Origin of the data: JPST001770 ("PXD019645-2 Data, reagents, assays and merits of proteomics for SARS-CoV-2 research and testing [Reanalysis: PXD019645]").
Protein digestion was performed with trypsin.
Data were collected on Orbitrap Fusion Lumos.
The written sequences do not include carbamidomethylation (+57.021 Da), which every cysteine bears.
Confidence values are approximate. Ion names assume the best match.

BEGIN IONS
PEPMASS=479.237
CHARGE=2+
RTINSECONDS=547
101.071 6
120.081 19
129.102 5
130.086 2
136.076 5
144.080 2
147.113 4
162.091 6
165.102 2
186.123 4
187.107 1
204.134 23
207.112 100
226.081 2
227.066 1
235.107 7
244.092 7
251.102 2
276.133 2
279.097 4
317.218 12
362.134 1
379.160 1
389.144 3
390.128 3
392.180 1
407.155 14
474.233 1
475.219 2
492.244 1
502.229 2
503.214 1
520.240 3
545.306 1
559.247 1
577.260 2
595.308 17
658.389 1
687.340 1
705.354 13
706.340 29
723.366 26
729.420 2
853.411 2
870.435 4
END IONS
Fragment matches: Imm-Q = 101.071; Imm-F = 120.081; y1-H2O = 129.102; y1-NH3 = 130.086; Imm-Y = 136.076; y1 = 147.113; y2-H2O = 186.123; y2-NH3 = 187.107; y2 = 204.134; a2 = 207.112; b2 = 235.107; QD internal = 244.092; DY-CO internal = 251.102; FQ internal = 276.133; DY internal = 279.097; y3 = 317.218; DYL internal = 392.180; QDY internal = 407.155; QDYL internal = 520.240; y5 = 595.308; y6-H2O = 705.354; y6-NH3 = 706.340; y6 = 723.366; y7-NH3 = 853.411; y7 = 870.435
Peptide matches:
  SFQDYLGK (99%)
Molecular formula: C44H64N10O14
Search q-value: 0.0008